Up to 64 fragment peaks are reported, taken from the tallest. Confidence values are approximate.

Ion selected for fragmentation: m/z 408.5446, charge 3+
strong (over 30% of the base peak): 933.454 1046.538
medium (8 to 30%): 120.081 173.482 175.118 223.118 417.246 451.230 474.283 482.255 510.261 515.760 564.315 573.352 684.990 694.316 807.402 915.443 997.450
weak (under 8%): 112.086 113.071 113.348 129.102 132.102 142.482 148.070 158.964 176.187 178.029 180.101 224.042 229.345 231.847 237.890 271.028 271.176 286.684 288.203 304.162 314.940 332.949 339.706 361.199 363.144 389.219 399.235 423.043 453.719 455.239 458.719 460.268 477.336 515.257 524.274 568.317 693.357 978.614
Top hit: IM(+15.99)RNEFERL (90%)
Bonds covered: 7 of 8 | Source protein: Pre-mRNA-splicing factor SPF27 (BCAS2, O75934) | Protein positions: 65-73 | Taxon: Homo sapiens | Stretches of unproven order: I1-M2
Assigned peaks: imm R-NH3 (112.086); imm F (120.081); y1 (132.102); y2-NH3 (271.176); y2 (288.203); y3-H2O (399.235); y3 (417.246); y7++ (482.255); y4 (564.315); y5 (693.357); y6 (807.402); y8-CH4SO (1046.538)

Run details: Source species: Homo sapiens. Conditions of this sample: run type: fraction series; strain: SK-N-MC expressing HLA-A*02:01; material: cells; health: Ewing sarcoma; treatment: untreated; extract: HLA class I peptides (bb7.2 immunoprecipitation); fraction: 9. No digest: the peptides were measured without adding a protease. Note that the instrument was Orbitrap Fusion.